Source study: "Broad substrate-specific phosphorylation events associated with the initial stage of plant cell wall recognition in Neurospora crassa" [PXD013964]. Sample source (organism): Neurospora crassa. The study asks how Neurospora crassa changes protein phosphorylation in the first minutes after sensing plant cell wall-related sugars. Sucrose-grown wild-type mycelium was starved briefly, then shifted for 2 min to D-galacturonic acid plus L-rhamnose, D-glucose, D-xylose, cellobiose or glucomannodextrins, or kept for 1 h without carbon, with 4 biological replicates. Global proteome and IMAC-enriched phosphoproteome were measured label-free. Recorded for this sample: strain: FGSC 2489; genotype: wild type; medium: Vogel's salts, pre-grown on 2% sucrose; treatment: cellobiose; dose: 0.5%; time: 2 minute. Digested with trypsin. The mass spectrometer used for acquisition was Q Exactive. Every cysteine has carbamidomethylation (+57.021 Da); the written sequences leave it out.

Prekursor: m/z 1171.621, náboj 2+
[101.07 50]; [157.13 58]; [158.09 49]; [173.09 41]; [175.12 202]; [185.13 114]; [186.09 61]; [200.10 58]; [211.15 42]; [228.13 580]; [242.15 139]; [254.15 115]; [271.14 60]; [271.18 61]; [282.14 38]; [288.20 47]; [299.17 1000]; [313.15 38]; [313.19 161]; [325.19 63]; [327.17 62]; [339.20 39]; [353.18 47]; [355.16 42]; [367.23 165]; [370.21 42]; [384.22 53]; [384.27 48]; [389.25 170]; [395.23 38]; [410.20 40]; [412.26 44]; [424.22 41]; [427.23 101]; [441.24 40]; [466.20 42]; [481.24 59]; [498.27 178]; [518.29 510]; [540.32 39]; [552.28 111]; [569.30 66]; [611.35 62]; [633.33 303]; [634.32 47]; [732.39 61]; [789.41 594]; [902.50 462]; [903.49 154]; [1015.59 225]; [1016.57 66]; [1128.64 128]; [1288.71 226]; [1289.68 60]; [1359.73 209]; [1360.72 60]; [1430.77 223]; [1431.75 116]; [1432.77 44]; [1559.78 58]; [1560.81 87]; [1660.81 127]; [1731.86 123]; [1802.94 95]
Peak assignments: y1 at 175.12 | y2 at 288.20 | y3 at 389.25 | y4 at 518.29 | y5 at 633.33 | y6 at 732.39 | y7 at 789.41 | y8 at 902.50 | y9 at 1015.59 | y10 at 1128.64 | y11 at 1288.71 | y12 at 1359.73 | y13 at 1430.77 | y16 at 1731.86 | y17 at 1802.94 | b2 at 228.13 | b3 at 299.17 | b4 at 412.26 | b5 at 540.32 | b6 at 611.35 | y1-NH3 at 158.09 | b3-NH3 at 282.14 | b4-NH3 at 395.23 | a3 at 271.18 | internal AL-CO at 157.13 | internal AT at 173.09 | internal AL at 185.13 | internal NA at 186.09 | internal QA at 200.10 | internal LQ at 242.15 | internal QAA at 271.14 | internal ALQ at 313.19 | internal ALQA at 384.22 | internal NALQ at 427.23 | imm Q at 101.07
Possible peptides:
* INALQAATEAACLILGVDETIR - 99%
Molecular formula: C100H172N28O34S
Calculated mass: 2341.2311 Da
Taxon: Neurospora crassa
Precursor neutral mass: 2341.227 Da